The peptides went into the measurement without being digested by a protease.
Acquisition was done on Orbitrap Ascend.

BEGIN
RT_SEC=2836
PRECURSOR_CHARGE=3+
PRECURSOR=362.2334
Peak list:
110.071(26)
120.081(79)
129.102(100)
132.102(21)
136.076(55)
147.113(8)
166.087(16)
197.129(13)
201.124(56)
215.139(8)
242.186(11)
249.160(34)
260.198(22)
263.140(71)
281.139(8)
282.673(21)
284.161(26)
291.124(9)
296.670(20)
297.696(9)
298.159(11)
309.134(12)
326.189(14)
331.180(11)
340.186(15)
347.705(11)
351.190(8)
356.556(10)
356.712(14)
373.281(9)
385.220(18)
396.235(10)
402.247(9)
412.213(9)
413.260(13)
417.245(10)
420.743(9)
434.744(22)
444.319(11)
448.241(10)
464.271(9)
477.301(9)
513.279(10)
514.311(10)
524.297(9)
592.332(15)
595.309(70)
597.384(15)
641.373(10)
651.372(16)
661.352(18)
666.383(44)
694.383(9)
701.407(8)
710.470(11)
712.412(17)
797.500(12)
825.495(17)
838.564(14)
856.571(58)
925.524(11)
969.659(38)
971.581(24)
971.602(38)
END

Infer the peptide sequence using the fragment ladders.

The precursor ion at m/z 362.2334 carries charge 3+, so its neutral mass is 1083.678 Da.

y series, C-terminal residue first, counted from water plus a proton (19.018):
y1 132.102: +113.084 = L/I
y2 260.198: +128.096 = K
y3 373.281: +113.083 = L/I
y4 444.319: +71.038 = A
y? 856.571: +412.252 = residues left unassigned
y? 969.659: +113.088 = L/I
The gap from the last y ion to the whole peptide (MH+) is 115.03, which corresponds to D

From the N-terminus, the b series, with one proton (1.007) as its origin:
b? 385.220: +384.213 = residues left unassigned
b? 513.279: +128.059 = Q
b? 641.373: +128.094 = K
b? 712.412: +71.039 = A
b? 825.495: +113.083 = L/I
Remaining mass between the last b ion and MH+ - H2O: 241.18 = perhaps K + L/I (order unknown)

Joining the ladders at b 385.220 and y 856.571: 156.10 = R

The matching sequence is DIRQKALKL, which has a calculated mass of 1083.676 Da. The masses do not tell L from I, so that choice is not read from the ladders.

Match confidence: 0.99
Fragment matches:
mz,ion
132.102,y1
201.124,a2
242.186,y2-H2O
260.198,y2
347.705,b6-H2O++
356.556,p-NH3+++
356.712,b6++
373.281,y3
385.220,b3
413.260,internal-RQK
444.319,y4
477.301,b8++
513.279,b4
641.373,b5
712.412,b6
797.500,a7
825.495,b7
856.571,y7
969.659,y8